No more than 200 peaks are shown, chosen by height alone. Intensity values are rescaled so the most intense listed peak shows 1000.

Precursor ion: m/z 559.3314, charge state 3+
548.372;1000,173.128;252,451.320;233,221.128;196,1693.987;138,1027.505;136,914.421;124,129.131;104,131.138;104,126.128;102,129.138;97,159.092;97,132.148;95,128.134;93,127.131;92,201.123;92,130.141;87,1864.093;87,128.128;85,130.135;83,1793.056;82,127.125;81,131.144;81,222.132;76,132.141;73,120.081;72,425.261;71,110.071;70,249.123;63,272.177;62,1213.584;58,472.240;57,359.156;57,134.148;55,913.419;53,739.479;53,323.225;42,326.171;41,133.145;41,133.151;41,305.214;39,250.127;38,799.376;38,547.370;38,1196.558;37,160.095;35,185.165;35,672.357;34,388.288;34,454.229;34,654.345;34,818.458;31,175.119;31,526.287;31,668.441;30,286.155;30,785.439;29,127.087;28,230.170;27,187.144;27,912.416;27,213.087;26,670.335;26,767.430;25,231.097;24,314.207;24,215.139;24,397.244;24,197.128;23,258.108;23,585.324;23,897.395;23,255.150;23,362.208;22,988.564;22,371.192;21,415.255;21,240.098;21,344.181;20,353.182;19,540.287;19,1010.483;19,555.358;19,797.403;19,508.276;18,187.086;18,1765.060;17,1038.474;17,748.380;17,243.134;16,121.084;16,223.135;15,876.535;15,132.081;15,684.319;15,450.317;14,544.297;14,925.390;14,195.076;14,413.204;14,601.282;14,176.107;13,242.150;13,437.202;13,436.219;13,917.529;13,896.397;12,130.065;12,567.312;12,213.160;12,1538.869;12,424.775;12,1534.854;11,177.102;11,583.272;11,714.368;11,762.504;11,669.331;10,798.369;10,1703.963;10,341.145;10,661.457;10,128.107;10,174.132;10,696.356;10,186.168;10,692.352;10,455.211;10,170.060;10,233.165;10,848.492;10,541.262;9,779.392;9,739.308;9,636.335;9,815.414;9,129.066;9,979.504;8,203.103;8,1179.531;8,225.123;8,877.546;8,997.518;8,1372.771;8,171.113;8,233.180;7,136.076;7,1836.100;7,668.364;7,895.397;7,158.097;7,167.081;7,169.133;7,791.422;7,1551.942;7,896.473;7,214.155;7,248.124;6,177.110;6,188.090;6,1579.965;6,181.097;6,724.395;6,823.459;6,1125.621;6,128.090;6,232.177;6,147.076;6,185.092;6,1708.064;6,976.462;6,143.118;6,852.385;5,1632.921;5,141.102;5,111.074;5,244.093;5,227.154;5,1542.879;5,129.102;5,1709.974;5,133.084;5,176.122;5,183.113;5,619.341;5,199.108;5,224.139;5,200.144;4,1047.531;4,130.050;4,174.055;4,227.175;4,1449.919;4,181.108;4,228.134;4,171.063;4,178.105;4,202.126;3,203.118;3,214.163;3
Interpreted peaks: 451.320 (y1 +K[TMTpro]), 548.372 (y2 +P), 661.457 (y3 +I), 762.504 (y4 +T), 201.123 (b2 +SI), 314.207 (b3 +L), 415.255 (b4 +T), 544.297 (b5 +E), 672.357 (b6 +Q), 785.439 (b7 +L), 183.113 (b2-H2O), 397.244 (b4-H2O), 526.287 (b5-H2O), 654.345 (b6-H2O), 767.430 (b7-H2O), 896.473 (b8-H2O), 997.518 (b9-H2O), 173.128 (a2), 326.171 (internal LTE-H2O), 341.145 (internal TEQ-H2O), 344.181 (internal LTE), 353.182 (internal EQL-H2O), 359.156 (internal TEQ), 371.192 (internal EQL), 472.240 (internal LTEQ), 305.214 (cleaved tag), 126.128 (reporter), 127.125 (reporter), 127.131 (reporter), 128.128 (reporter), 128.134 (reporter), 129.131 (reporter), 129.138 (reporter), 130.135 (reporter), 130.141 (reporter), 131.138 (reporter), 131.144 (reporter), 132.141 (reporter), 132.148 (reporter), 133.145 (reporter), 133.151 (reporter), 134.148 (reporter), 174.132 (a2 iso1), 202.126 (b2 iso1)
Candidates, best first:
#1 SILTEQLETIPK[TMTpro] (0.99)
Modified residues: a TMTpro tag on K12
Theoretical neutral mass: 1674.9728 Da
Mass error: -0.3 ppm
Bond coverage: 10 of 11
Protein: Microtubule-associated protein 2 (Map2, P15146)
Organism: Rattus norvegicus
Neutral mass: 1674.972 Da

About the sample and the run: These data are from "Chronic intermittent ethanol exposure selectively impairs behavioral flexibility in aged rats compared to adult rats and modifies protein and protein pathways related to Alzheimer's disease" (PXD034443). This one is from Rattus norvegicus. The sample: material: hippocampus; time: young adult (8 weeks old at start); tmt mix: ethanol gavage and water gavage rats; fraction: 19. Enzyme: trypsin. Instrument | Q Exactive HF.